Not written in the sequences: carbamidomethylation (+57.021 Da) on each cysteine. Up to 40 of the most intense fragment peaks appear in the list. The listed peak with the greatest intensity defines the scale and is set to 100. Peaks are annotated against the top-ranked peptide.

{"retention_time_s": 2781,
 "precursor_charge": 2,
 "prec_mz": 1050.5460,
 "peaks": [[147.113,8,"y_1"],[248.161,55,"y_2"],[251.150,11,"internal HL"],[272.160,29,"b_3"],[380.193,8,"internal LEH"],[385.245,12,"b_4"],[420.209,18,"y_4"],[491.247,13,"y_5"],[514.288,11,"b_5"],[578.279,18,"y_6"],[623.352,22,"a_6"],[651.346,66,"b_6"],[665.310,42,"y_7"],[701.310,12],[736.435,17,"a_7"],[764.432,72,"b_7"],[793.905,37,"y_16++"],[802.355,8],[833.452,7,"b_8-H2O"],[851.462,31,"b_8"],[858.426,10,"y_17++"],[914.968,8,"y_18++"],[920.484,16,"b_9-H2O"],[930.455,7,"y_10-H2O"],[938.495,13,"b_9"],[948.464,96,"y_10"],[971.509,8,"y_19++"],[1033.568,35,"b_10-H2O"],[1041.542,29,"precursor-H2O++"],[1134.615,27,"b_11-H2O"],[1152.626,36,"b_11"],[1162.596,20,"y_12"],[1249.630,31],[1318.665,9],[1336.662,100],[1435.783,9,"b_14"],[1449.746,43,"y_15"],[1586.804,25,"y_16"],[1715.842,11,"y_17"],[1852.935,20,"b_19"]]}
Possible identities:
1. SALLEHLSSITPSVSSAGDTK (almost certain, 99%)
Calculated mass: 2099.0746 Da | Precursor error: +1.3 ppm | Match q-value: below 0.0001 | Protein: Polyketide synthase (GPY51_15770, A0A6L9JRD0) | Residues: 21-41 | Protein's organism: Photorhabdus laumondii | Measured neutral mass: 2099.077 Da | Residues the ladder does not order: S1-A2, I10-T11, P12-V14, G18-D19

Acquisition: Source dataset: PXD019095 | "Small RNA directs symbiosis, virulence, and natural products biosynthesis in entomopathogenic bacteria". The sample material stems from Photorhabdus laumondii. Protease for the digest: trypsin. Analysis was carried out on Q Exactive.